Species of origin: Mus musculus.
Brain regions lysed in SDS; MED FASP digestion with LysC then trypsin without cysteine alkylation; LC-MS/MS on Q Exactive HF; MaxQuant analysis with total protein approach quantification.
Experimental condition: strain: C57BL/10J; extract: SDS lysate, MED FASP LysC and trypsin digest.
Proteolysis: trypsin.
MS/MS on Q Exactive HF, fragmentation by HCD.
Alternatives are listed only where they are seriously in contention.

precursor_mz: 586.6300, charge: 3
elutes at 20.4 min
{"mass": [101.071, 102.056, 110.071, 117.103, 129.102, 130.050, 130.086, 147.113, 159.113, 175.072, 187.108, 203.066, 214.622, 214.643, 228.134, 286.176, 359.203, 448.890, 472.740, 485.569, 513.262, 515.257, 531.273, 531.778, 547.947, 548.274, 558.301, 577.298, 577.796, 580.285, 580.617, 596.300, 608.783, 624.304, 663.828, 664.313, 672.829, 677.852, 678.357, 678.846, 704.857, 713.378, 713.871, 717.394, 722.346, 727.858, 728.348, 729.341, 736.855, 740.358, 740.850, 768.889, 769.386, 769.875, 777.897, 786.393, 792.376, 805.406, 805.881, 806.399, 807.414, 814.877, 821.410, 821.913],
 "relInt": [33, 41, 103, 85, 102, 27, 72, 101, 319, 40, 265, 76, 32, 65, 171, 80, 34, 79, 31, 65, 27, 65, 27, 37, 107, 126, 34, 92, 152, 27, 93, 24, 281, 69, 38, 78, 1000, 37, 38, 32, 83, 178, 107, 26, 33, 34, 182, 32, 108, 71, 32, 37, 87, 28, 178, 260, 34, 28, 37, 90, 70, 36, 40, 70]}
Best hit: SVVQPGEGTADERERK
Confidence: very strong
Chemical formula: C71H120N24O28
Theoretical neutral mass: 1756.8704 Da
Matched intensity: 51%
Cleavages seen: 9 of 15
Protein: Regulating synaptic membrane exocytosis protein 1 (Rims1, Q99NE5)
Taxon: Mus musculus
Measured neutral mass: 1756.868 Da
Stretches of unproven order: S1-V2, G6-E7, G8-D11, E12-R13
Labelled peaks: y12++ at 672.829, a2 at 159.113, b2 at 187.108, y14++ at 786.393, b14++ at 728.348, internal VQ at 228.134, y13++ at 736.855, y1-H2O at 129.102, y1 at 147.113, b15++ at 806.399, b3 at 286.176, y12-NH3++ at 664.313, y1-NH3 at 130.086, y11++ at 624.304, imm. E at 102.056, b13++ at 663.828, y13-H2O++ at 727.858, y5++ at 359.203, imm. Q at 101.071, y9++ at 531.273, y5 at 717.394